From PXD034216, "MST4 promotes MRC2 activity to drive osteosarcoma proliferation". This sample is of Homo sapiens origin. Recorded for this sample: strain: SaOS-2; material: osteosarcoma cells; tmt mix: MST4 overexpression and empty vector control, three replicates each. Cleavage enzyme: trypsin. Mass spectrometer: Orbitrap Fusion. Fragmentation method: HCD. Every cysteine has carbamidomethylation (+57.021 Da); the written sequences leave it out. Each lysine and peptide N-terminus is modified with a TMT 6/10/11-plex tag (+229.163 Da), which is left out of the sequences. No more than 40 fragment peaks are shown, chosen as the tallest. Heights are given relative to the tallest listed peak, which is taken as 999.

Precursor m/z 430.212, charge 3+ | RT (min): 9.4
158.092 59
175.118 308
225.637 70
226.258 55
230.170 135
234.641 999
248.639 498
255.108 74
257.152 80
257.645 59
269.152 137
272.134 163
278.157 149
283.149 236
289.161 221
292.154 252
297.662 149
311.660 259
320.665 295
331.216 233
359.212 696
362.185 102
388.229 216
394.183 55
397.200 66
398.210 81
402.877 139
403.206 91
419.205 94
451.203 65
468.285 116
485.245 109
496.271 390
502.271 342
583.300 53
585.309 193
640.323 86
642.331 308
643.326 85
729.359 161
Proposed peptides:
#1 EHSGM(+15.99)NVNR (confidence 99%)
Modified residues: oxidation on M5
Formula: C48[13C]4H86N17[15N]O18S
Monoisotopic mass: 1287.6193 Da
Backbone bonds with an ion: 8 of 8
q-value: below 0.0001
Protein: RNA-binding protein 6 (RBM6, P78332)
Protein positions: 304-312
Protein's organism: Homo sapiens
Measured neutral mass: 1287.614 Da
Fragment matches:
158.092 59 y1-NH3
175.118 308 y1
225.637 70 none
226.258 55 none
230.170 135 intact tag
234.641 999 none
248.639 498 b2 2+
255.108 74 none
257.152 80 none
257.645 59 none
269.152 137 none
272.134 163 y2-NH3
278.157 149 none
283.149 236 b3-H2O 2+
289.161 221 y2
292.154 252 b3 2+
297.662 149 none
311.660 259 b4-H2O 2+
320.665 295 b4 2+
331.216 233 a1
359.212 696 b1
362.185 102 none
388.229 216 y3
394.183 55 b5 2+
397.200 66 none
398.210 81 none
402.877 139 none
403.206 91 none
419.205 94 none
451.203 65 b6 2+
468.285 116 none
485.245 109 y4-NH3
496.271 390 b2
502.271 342 y4
583.300 53 b3
585.309 193 y5-CH4SO
640.323 86 b4
642.331 308 y6-CH4SO
643.326 85 none
729.359 161 y7-CH4SO